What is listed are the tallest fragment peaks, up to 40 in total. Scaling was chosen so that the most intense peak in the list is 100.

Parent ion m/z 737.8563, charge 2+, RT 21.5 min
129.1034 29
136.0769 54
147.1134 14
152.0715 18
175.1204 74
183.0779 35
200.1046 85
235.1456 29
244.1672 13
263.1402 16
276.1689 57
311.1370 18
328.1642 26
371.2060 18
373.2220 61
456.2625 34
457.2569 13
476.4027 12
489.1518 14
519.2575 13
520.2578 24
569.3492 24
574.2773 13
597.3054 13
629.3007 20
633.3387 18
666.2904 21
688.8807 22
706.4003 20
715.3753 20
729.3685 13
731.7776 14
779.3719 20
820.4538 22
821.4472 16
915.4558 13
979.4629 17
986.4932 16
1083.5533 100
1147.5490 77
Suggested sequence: AQQPAAELM[+15.9949]QDTR (99%)
Molecular formula: C59H99N19O23S; Calculated mass: 1473.6882 Da; Mass error: +6.7 ppm; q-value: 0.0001; Order not fixed by the main ion series: A1-Q2, P4-A5, A6-E7, Q10-D11
Peak identities: 175.1204 is y1; 183.0779 is b2-NH3; 200.1046 is b2; 276.1689 is y2; 311.1370 is b3-NH3; 328.1642 is b3; 519.2575 is y4; 574.2773 is y10^2; 629.3007 is y11-H2O^2; 666.2904 is y5; 715.3753 is y6-CH4SO; 779.3719 is y6; 915.4558 is y8-CH4SO; 979.4629 is y8; 986.4932 is y9-CH4SO; 1083.5533 is y10-CH4SO; 1147.5490 is y10

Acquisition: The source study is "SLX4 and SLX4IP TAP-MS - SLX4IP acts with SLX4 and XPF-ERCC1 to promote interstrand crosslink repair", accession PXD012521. This one is from Homo sapiens. Protein digestion was performed with trypsin. MS instrument: Q Exactive | fragmentation: HCD.